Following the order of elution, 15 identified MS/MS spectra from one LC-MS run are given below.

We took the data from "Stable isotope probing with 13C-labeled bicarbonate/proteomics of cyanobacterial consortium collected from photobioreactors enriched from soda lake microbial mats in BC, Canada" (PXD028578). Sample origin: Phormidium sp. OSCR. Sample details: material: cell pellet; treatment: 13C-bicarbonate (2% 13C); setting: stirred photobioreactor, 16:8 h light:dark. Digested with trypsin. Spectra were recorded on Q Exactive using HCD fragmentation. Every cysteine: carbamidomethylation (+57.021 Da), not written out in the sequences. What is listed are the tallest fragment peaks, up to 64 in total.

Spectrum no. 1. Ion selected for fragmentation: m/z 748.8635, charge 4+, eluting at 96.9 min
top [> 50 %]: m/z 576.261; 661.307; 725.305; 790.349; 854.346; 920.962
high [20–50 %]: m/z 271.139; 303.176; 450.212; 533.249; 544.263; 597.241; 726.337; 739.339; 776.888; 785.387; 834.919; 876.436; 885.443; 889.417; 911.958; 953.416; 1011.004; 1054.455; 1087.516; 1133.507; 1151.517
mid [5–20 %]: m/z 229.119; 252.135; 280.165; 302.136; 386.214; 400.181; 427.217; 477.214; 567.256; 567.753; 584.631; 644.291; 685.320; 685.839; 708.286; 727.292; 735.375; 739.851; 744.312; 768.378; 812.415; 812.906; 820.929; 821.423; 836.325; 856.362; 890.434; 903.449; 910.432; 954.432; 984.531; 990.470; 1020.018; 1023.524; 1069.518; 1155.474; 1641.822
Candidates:
  AQAETNEIKGHYLNVTAPTVEEM[+15.9949]M[+15.9949]KR - 90%
Observed mass: 2991.425 Da
Ion assignments: 271.139 -> b3, 302.136 -> int. AET, 400.181 -> b4, 427.217 -> int. PTVE, 727.292 -> b7-NH3, 744.312 -> b7, 785.387 -> b14++, 834.919 -> b15++, 876.436 -> b16-H2O++, 885.443 -> b16++, 890.434 -> y7-CH4SO, 911.958 -> b17-H2O++, 920.962 -> b17++, 954.432 -> y7, 1011.004 -> b19-H2O++, 1020.018 -> b19++

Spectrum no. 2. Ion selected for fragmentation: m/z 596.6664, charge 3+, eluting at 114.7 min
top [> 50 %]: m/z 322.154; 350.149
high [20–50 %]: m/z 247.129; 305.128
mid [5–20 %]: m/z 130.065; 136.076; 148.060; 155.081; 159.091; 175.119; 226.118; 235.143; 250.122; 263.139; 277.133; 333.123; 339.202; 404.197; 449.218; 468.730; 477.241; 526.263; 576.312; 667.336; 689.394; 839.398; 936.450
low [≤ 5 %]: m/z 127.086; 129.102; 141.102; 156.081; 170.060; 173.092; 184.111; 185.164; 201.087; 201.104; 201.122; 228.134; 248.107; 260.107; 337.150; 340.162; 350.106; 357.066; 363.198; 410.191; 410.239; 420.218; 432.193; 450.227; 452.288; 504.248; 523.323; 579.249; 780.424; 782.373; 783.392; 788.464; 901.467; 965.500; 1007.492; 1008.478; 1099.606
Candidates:
  LSKTDINEVVLVGGSTR - 90%
Observed mass: 1786.977 Da
Ion assignments: 175.119 -> y1, 201.122 -> b2, 363.198 -> y3, 420.218 -> y4, 477.241 -> y5, 576.312 -> y6, 689.394 -> y7, 788.464 -> y8, 901.467 -> b8, 1099.606 -> b10

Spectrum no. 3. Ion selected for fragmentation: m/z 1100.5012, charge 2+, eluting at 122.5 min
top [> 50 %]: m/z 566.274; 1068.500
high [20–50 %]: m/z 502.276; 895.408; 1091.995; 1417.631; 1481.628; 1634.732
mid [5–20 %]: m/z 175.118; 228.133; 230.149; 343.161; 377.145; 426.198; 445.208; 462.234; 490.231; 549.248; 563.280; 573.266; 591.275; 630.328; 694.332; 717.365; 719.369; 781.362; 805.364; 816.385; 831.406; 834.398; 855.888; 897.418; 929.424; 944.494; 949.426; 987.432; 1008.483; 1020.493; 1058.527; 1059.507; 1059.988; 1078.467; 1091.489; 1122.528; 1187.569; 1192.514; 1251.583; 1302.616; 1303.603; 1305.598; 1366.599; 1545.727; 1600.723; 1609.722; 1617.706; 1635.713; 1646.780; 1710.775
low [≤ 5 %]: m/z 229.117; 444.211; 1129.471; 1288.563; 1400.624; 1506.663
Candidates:
  GGLDFTKDDENINSQPFM[+15.9949]R - 99%
Observed mass: 2198.988 Da
Ion assignments: 175.118 -> y1, 228.133 -> b3, 229.117 -> int. LD, 230.149 -> int. TK, 343.161 -> b4, 462.234 -> a5, 490.231 -> b5, 502.276 -> y4-CH4SO, 549.248 -> y4-NH3, 563.280 -> a6, 566.274 -> y4, 573.266 -> b6-H2O, 591.275 -> b6, 694.332 -> y5, 717.365 -> y6-CH4SO, 719.369 -> b7, 781.362 -> y6, 805.364 -> y13++, 816.385 -> b8-H2O, 831.406 -> y7-CH4SO, 834.398 -> b8, 855.888 -> y14++, 895.408 -> y7, 897.418 -> y15-CH4SO++, 929.424 -> y15++, 944.494 -> y8-CH4SO, 949.426 -> b9, 1008.483 -> y8, 1068.500 -> p-CH4SO++, 1078.467 -> b10, 1091.489 -> p-H2O++, 1091.995 -> p-NH3++, 1122.528 -> y9, 1187.569 -> y10-CH4SO, 1192.514 -> b11, 1251.583 -> y10, 1288.563 -> b12-NH3, 1305.598 -> b12, 1366.599 -> y11, 1417.631 -> y12-CH4SO, 1481.628 -> y12, 1506.663 -> b14, 1545.727 -> y13-CH4SO, 1609.722 -> y13, 1617.706 -> b15-NH3, 1634.732 -> b15, 1646.780 -> y14-CH4SO, 1710.775 -> y14

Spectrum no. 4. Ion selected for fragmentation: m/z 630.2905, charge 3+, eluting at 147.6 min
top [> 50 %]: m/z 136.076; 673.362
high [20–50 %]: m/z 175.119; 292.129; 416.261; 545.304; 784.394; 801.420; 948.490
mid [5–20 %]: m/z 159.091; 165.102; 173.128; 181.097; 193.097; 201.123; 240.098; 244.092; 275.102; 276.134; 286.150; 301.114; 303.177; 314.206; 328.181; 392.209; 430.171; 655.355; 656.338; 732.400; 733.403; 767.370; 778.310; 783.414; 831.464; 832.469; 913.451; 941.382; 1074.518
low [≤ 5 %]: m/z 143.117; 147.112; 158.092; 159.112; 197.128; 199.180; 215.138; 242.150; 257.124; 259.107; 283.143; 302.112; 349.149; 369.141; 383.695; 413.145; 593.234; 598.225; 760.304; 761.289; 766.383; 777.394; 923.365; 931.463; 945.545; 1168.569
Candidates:
  YQWDQGYFQQEIQR - 99%
Observed mass: 1887.850 Da
Ion assignments: 136.076 -> imm(Y), 158.092 -> y1-NH3, 159.091 -> imm(W), 175.119 -> y1, 242.150 -> int. IQ, 244.092 -> int. DQ, 257.124 -> int. QQ, 275.102 -> b2-NH3, 276.134 -> int. FQ, 286.150 -> y2-NH3, 292.129 -> b2, 301.114 -> int. DQG, 302.112 -> int. WD, 303.177 -> y2, 328.181 -> y5-H2O++, 349.149 -> int. QGY, 392.209 -> y6-H2O++, 416.261 -> y3, 430.171 -> int. QWD, 545.304 -> y4, 593.234 -> b4, 655.355 -> y5-H2O, 656.338 -> y5-NH3, 673.362 -> y5, 760.304 -> b6-H2O, 761.289 -> b6-NH3, 778.310 -> b6, 783.414 -> y6-H2O, 784.394 -> y6-NH3, 801.420 -> y6, 923.365 -> b7-H2O, 931.463 -> y7-NH3, 941.382 -> b7, 948.490 -> y7, 1168.569 -> y9

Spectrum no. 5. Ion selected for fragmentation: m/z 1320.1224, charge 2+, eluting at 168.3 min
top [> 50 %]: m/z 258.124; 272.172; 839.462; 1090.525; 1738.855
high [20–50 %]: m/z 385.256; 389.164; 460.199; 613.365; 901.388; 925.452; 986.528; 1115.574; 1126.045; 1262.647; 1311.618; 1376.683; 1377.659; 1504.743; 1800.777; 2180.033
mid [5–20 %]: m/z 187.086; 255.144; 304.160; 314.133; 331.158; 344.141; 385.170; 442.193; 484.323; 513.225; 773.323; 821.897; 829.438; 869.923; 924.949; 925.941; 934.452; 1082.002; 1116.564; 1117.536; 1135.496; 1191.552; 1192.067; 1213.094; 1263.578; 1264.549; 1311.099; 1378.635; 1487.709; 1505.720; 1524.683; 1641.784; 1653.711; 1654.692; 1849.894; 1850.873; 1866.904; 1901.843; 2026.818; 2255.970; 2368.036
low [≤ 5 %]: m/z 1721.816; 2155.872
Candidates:
  AWMAPTDQPHQNFEFPEEVLPR - 99%
Observed mass: 2638.230 Da
Ion assignments: 255.144 -> y2-NH3, 258.124 -> b2, 272.172 -> y2, 314.133 -> int. PTD, 385.170 -> int. APTD, 385.256 -> y3, 389.164 -> b3, 442.193 -> b4-H2O, 460.199 -> b4, 484.323 -> y4, 613.365 -> y5, 773.323 -> b7, 839.462 -> y7, 869.923 -> y14++, 901.388 -> b8, 924.949 -> y15-H2O++, 925.452 -> y15-NH3++, 986.528 -> y8, 1082.002 -> y18-NH3++, 1090.525 -> y18++, 1115.574 -> y9, 1117.536 -> y19-NH3++, 1126.045 -> y19++, 1135.496 -> b10, 1191.552 -> y20++, 1262.647 -> y10, 1311.618 -> p-NH3++, 1376.683 -> y11, 1487.709 -> y12-NH3, 1504.743 -> y12, 1524.683 -> b13, 1641.784 -> y13, 1653.711 -> b14, 1721.816 -> y14-NH3, 1738.855 -> y14, 1800.777 -> b15, 1849.894 -> y15-NH3, 1866.904 -> y15, 2180.033 -> y18

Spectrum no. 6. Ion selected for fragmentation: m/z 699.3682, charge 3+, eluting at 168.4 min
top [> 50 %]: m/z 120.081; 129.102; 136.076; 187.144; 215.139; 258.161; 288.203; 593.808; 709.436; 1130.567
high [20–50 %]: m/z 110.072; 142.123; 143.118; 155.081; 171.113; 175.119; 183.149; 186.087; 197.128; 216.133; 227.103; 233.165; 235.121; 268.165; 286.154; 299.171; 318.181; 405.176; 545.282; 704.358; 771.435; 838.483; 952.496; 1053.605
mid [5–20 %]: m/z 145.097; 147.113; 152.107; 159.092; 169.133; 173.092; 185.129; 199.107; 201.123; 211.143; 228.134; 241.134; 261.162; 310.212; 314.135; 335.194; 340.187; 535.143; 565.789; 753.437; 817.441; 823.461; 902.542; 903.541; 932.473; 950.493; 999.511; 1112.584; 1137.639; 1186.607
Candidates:
  ANLATEPGIVPTDLTEADLR - 90%
Observed mass: 2095.083 Da
Ion assignments: 175.119 -> y1, 186.087 -> b2, 288.203 -> y2, 299.171 -> b3, 565.789 -> y10++, 704.358 -> y6, 817.441 -> y7, 932.473 -> y8, 1130.567 -> y10

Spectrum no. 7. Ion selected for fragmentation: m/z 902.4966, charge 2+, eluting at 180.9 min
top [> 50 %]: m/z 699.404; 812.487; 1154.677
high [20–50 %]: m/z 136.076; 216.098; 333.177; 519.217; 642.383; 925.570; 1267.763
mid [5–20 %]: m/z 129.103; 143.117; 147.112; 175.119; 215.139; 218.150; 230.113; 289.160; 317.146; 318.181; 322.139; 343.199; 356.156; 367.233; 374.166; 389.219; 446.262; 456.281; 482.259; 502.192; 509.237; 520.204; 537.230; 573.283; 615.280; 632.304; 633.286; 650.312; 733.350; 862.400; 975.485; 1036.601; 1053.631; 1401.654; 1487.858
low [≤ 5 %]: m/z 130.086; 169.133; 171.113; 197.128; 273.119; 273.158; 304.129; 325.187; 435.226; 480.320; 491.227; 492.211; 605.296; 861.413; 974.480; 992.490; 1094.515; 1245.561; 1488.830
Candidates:
  TNTGYITQIIGPVIDAK - 99%
Observed mass: 1802.979 Da
Ion assignments: 129.103 -> y1-H2O, 130.086 -> y1-NH3, 136.076 -> imm(Y), 143.117 -> int. IG-CO, 147.112 -> y1, 169.133 -> int. PV-CO, 171.113 -> int. IG, 197.128 -> int. PV, 215.139 -> int. IT, 216.098 -> b2, 218.150 -> y2, 230.113 -> int. TQ, 273.119 -> int. NTG, 304.129 -> int. TGY-H2O, 317.146 -> b3, 322.139 -> int. TGY, 325.187 -> int. ITQ-H2O, 333.177 -> y3, 343.199 -> int. ITQ, 356.156 -> b4-H2O, 367.233 -> int. IGPV, 374.166 -> b4, 435.226 -> int. TGYI, 446.262 -> y4, 456.281 -> int. ITQI, 509.237 -> a5, 519.217 -> b5-H2O, 520.204 -> b5-NH3, 537.230 -> b5, 632.304 -> b6-H2O, 633.286 -> b6-NH3, 642.383 -> y6, 650.312 -> b6, 699.404 -> y7, 733.350 -> b7-H2O, 812.487 -> y8, 861.413 -> b8-H2O, 862.400 -> b8-NH3, 925.570 -> y9, 975.485 -> b9-NH3, 1036.601 -> y10-NH3, 1053.631 -> y10, 1154.677 -> y11, 1267.763 -> y12, 1487.858 -> y14

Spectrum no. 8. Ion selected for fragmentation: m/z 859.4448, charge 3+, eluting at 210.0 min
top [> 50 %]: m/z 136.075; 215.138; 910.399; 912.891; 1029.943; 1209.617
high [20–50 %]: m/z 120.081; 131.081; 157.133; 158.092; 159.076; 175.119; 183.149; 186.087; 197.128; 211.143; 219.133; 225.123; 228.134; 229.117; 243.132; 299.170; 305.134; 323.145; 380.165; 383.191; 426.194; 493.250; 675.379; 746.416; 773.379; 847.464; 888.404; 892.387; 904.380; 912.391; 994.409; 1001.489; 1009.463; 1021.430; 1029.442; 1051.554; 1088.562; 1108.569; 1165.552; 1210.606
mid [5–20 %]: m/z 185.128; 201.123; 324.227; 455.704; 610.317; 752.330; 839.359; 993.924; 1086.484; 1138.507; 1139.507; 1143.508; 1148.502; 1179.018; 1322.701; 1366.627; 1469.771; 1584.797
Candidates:
  EIGTPIIMHDFLTGGFTANTTLAR - 99%
Observed mass: 2575.313 Da
Ion assignments: 120.081 -> imm(F), 158.092 -> y1-NH3, 175.119 -> y1, 215.138 -> a2, 225.123 -> b2-H2O, 243.132 -> b2, 324.227 -> int. PII, 383.191 -> b4-H2O, 675.379 -> y6, 746.416 -> y7, 847.464 -> y8, 1051.554 -> y10, 1088.562 -> y20++, 1108.569 -> y11, 1209.617 -> y12, 1322.701 -> y13, 1469.771 -> y14, 1584.797 -> y15

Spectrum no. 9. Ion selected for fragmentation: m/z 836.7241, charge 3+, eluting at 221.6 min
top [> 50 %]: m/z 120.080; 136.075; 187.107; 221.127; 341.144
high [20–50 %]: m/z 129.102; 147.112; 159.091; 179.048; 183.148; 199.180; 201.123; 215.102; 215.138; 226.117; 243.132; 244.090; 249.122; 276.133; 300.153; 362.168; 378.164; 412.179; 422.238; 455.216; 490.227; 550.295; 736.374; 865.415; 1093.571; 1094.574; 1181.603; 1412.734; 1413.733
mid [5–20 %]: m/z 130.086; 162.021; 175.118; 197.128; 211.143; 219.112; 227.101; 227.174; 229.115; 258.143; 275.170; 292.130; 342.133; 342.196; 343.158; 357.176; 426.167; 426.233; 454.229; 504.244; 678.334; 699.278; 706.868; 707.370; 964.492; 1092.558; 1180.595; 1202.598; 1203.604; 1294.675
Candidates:
  DVFAGIDPELDEDQVEWGAFQK - 99%
Observed mass: 2507.150 Da
Ion assignments: 120.080 -> imm(F), 129.102 -> y1-H2O, 130.086 -> y1-NH3, 147.112 -> y1, 159.091 -> imm(W), 187.107 -> a2, 215.102 -> b2, 258.143 -> y2-NH3, 275.170 -> y2, 276.133 -> int. FAG, 343.158 -> int. DQV, 357.176 -> int. QVE, 362.168 -> b3, 422.238 -> y3, 490.227 -> b5, 550.295 -> y5, 699.278 -> int. PELDED, 736.374 -> y6, 865.415 -> y7, 964.492 -> y8

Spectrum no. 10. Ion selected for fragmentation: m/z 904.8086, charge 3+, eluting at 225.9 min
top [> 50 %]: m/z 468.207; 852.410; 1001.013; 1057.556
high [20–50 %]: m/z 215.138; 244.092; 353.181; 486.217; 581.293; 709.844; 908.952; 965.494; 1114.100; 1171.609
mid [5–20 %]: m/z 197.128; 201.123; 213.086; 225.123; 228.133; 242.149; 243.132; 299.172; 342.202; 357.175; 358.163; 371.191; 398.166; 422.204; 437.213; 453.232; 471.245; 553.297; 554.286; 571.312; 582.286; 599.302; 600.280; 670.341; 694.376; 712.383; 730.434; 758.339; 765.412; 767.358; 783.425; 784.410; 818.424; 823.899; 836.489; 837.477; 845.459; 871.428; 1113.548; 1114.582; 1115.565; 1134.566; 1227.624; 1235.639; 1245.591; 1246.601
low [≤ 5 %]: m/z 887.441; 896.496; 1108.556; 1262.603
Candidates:
  ELQDIIAILGLDELSEDDRQTVAR - 99%
Observed mass: 2711.404 Da
Ion assignments: 201.123 -> int. LS, 215.138 -> a2, 225.123 -> b2-H2O, 242.149 -> int. LQ, 243.132 -> b2, 244.092 -> int. QD, 342.202 -> int. DII, 353.181 -> b3-H2O, 357.175 -> int. LQD, 371.191 -> b3, 468.207 -> b4-H2O, 471.245 -> int. LDEL, 486.217 -> b4, 581.293 -> b5-H2O, 599.302 -> b5, 694.376 -> b6-H2O, 709.844 -> y12++, 712.383 -> b6, 730.434 -> y6, 765.412 -> b7-H2O, 767.358 -> y13++, 783.425 -> b7, 823.899 -> y14++, 845.459 -> y7, 852.410 -> y15++, 908.952 -> y16++, 965.494 -> y17++, 1001.013 -> y18++, 1057.556 -> y19++, 1114.100 -> y20++, 1171.609 -> y21++, 1235.639 -> y22++

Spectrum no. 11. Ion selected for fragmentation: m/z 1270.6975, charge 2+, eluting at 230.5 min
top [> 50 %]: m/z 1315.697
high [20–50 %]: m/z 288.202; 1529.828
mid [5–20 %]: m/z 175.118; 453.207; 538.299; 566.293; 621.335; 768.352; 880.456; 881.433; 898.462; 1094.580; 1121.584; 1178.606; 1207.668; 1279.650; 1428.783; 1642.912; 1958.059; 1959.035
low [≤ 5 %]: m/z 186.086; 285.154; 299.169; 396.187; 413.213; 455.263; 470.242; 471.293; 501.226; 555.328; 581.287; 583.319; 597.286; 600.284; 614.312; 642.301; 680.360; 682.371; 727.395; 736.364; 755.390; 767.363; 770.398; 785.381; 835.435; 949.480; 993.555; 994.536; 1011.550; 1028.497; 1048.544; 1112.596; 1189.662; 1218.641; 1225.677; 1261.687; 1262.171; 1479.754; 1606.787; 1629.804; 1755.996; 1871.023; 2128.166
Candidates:
  QGVQGISDIITIPGLVNVDFADIR - 90%
Observed mass: 2539.380 Da
Ion assignments: 175.118 -> y1, 186.086 -> b2, 285.154 -> b3, 288.202 -> y2, 299.169 -> int. QGI, 396.187 -> b4-NH3, 413.213 -> b4, 453.207 -> b5-NH3, 470.242 -> b5, 555.328 -> a6, 566.293 -> b6-NH3, 583.319 -> b6, 621.335 -> y5, 736.364 -> y6, 767.363 -> b8-H2O, 768.352 -> b8-NH3, 785.381 -> b8, 835.435 -> y7, 880.456 -> b9-H2O, 881.433 -> b9-NH3, 898.462 -> b9, 949.480 -> y8, 1011.550 -> b10, 1048.544 -> y9, 1094.580 -> b11-H2O, 1112.596 -> b11, 1207.668 -> b12-H2O, 1218.641 -> y11, 1225.677 -> b12, 1261.687 -> p-H2O++, 1262.171 -> p-NH3++, 1315.697 -> y12, 1428.783 -> y13, 1529.828 -> y14, 1642.912 -> y15, 1755.996 -> y16, 1871.023 -> y17, 1958.059 -> y18, 2128.166 -> y20

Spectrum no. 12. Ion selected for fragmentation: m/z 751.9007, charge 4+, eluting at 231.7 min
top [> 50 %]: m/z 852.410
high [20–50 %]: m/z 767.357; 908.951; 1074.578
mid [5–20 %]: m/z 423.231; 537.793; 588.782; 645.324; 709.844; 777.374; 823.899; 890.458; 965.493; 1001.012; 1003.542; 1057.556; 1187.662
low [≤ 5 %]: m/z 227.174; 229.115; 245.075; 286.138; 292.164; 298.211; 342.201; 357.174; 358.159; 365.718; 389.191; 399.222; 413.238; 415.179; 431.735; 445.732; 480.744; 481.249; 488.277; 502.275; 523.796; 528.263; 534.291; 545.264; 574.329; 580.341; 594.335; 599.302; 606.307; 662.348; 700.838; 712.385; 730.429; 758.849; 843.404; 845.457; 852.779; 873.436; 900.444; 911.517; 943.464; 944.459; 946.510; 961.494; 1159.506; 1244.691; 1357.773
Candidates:
  YKELQDIIAILGLDELSEDDRQTVAR via the M+1 peak - 90%
Observed mass: 3003.574 Da (M+1 peak)
Ion assignments: 227.174 -> int. II, 229.115 -> int. DI, 245.075 -> int. DE, 286.138 -> int. GLD, 292.164 -> b2, 298.211 -> int. IIA, 342.201 -> int. DII, 357.174 -> int. LQD, 358.159 -> int. LDE, 365.718 -> y6++, 389.191 -> b6++, 399.222 -> int. LGLD, 413.238 -> int. DIIA, 415.179 -> int. GLDE, 423.231 -> y7++, 445.732 -> b7++, 480.744 -> y8++, 481.249 -> y8++ 13C, 502.275 -> b8++, 534.291 -> b4, 537.793 -> b9++, 545.264 -> y9++, 574.329 -> y5, 588.782 -> y10++, 594.335 -> b10++, 606.307 -> y16+++, 645.324 -> y11++, 662.348 -> b5, 700.838 -> y12-H2O++, 709.844 -> y12++, 730.429 -> y6, 758.849 -> y13-NH3++, 767.357 -> y13++, 777.374 -> b6, 823.899 -> y14++, 843.404 -> y15-H2O++, 845.457 -> y7, 852.410 -> y15++, 873.436 -> b7-NH3, 890.458 -> b7, 900.444 -> y16-NH3++, 908.951 -> y16++, 943.464 -> y8-NH3, 944.459 -> y8-NH3 13C, 965.493 -> y17++, 1001.012 -> y18++, 1003.542 -> b8, 1057.556 -> y19++, 1074.578 -> b9, 1187.662 -> b10, 1357.773 -> b12

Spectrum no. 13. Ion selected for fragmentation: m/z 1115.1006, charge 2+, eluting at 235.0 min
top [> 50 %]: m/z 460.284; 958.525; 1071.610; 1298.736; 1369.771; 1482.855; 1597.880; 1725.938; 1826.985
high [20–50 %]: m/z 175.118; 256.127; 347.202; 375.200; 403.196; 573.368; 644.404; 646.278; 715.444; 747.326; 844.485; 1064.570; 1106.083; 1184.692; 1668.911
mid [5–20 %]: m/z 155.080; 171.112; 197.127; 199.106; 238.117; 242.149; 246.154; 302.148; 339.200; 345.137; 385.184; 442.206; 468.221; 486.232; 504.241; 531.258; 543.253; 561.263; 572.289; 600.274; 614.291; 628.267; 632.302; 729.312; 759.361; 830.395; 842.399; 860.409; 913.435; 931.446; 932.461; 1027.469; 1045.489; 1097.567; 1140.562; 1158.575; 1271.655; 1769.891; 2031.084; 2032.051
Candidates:
  TPGFTGADLANLLNEAAILTAR - 99%
Observed mass: 2228.187 Da
Ion assignments: 155.080 -> int. PG, 171.112 -> a2, 175.118 -> y1, 199.106 -> b2, 238.117 -> b3-H2O, 246.154 -> y2, 256.127 -> b3, 302.148 -> int. PGF, 345.137 -> int. TGAD, 347.202 -> y3, 375.200 -> a4, 385.184 -> b4-H2O, 403.196 -> b4, 460.284 -> y4, 486.232 -> b5-H2O, 504.241 -> b5, 543.253 -> b6-H2O, 561.263 -> b6, 573.368 -> y5, 614.291 -> b7-H2O, 632.302 -> b7, 644.404 -> y6, 715.444 -> y7, 729.312 -> b8-H2O, 747.326 -> b8, 842.399 -> b9-H2O, 844.485 -> y8, 860.409 -> b9, 913.435 -> b10-H2O, 931.446 -> b10, 958.525 -> y9, 1027.469 -> b11-H2O, 1045.489 -> b11, 1064.570 -> y21++, 1071.610 -> y10, 1106.083 -> p-H2O++, 1140.562 -> b12-H2O, 1158.575 -> b12, 1184.692 -> y11, 1271.655 -> b13, 1298.736 -> y12, 1369.771 -> y13, 1482.855 -> y14, 1597.880 -> y15, 1668.911 -> y16, 1725.938 -> y17, 1769.891 -> b18, 1826.985 -> y18, 2031.084 -> y20

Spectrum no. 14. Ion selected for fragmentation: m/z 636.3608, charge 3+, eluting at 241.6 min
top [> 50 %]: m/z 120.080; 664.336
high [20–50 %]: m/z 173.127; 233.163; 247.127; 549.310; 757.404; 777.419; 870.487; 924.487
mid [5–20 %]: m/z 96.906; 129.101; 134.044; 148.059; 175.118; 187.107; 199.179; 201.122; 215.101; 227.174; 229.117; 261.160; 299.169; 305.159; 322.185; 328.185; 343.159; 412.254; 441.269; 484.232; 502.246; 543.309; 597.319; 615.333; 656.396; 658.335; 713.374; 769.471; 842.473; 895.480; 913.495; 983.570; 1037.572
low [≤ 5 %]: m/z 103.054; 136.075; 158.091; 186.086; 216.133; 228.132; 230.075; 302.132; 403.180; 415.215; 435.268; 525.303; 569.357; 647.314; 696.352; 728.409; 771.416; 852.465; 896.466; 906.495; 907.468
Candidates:
  DVSKLDVLLFIDNIFR - 99%
Observed mass: 1906.061 Da
Ion assignments: 120.080 -> imm(F), 158.091 -> y1-NH3, 175.118 -> y1, 187.107 -> a2, 199.179 -> int. LL-CO, 201.122 -> int. LD-CO, 215.101 -> b2, 216.133 -> int. SK, 227.174 -> int. LL, 228.132 -> int. NI, 229.117 -> int. LD, 230.075 -> int. DN, 233.163 -> int. LF-CO, 261.160 -> int. LF, 302.132 -> b3, 305.159 -> y2-NH3, 322.185 -> y2, 328.185 -> int. LDV, 343.159 -> int. IDN, 435.268 -> y3, 441.269 -> int. LDVL, 525.303 -> b5-H2O, 543.309 -> b5, 549.310 -> y4, 647.314 -> y5-NH3, 658.335 -> b6, 664.336 -> y5, 757.404 -> b7, 777.419 -> y6, 870.487 -> b8, 907.468 -> y7-NH3, 924.487 -> y7, 983.570 -> b9, 1037.572 -> y8

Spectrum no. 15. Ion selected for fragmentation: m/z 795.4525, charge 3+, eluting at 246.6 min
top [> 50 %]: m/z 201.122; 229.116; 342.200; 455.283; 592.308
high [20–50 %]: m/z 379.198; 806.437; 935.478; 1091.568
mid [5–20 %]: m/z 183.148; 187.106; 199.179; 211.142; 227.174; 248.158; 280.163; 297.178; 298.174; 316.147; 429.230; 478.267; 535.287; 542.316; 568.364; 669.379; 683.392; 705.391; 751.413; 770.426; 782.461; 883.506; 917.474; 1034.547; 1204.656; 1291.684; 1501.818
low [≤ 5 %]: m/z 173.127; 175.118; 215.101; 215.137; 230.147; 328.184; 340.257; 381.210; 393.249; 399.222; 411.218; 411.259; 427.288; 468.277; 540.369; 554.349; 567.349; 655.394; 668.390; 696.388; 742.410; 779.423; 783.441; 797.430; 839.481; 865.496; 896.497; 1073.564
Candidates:
  DILLLDVTPLSLGVETLGGVMTK - 99%
Observed mass: 2383.336 Da
Ion assignments: 183.148 -> int. PL-CO, 187.106 -> int. DV-CO, 199.179 -> int. IL-CO, 201.122 -> a2, 211.142 -> int. PL, 215.101 -> int. DV, 215.137 -> int. TL, 227.174 -> int. IL, 229.116 -> b2, 230.147 -> y2-H2O, 248.158 -> y2, 280.163 -> int. VTP-H2O, 298.174 -> int. VTP, 316.147 -> int. DVT, 328.184 -> int. LDV, 340.257 -> int. ILL, 342.200 -> b3, 379.198 -> y3, 399.222 -> int. TPLS, 411.259 -> int. VTPL, 427.288 -> a4, 429.230 -> int. LDVT, 455.283 -> b4, 468.277 -> int. PLSLG, 478.267 -> y4, 535.287 -> y5, 540.369 -> a5, 567.349 -> int. PLSLGV, 568.364 -> b5, 592.308 -> y6, 655.394 -> a6, 683.392 -> b6, 705.391 -> y7, 742.410 -> y15-H2O++, 751.413 -> y15++, 782.461 -> b7, 806.437 -> y8, 865.496 -> b8-H2O, 883.506 -> b8, 917.474 -> y9-H2O, 935.478 -> y9, 1034.547 -> y10, 1073.564 -> y11-H2O, 1091.568 -> y11, 1204.656 -> y12, 1291.684 -> y13, 1501.818 -> y15